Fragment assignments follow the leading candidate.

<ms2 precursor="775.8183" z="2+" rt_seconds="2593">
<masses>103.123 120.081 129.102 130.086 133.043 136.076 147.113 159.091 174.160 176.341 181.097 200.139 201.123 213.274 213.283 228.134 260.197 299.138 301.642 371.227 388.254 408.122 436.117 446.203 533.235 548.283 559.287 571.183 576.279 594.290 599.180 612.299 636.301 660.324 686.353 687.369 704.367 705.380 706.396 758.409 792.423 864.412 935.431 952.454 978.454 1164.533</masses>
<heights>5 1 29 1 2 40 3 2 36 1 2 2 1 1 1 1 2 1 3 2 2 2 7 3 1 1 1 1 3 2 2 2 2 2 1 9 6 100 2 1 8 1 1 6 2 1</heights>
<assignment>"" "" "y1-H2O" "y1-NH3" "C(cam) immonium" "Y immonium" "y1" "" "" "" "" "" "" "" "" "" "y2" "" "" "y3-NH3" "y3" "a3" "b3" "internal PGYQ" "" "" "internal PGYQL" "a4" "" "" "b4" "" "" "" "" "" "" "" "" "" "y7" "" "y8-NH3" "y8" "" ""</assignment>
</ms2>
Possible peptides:
* C(+39.99)EYYC(+57.02)SPGYQLK | medium

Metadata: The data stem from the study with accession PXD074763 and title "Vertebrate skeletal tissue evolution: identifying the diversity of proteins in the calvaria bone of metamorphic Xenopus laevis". The biological material was derived from Xenopus laevis. The sample: material: calvaria bone (frontoparietal); time: stage NF60 (metamorphic tadpole). The proteins underwent trypsin digestion. Acquired on Q Exactive HF-X with HCD.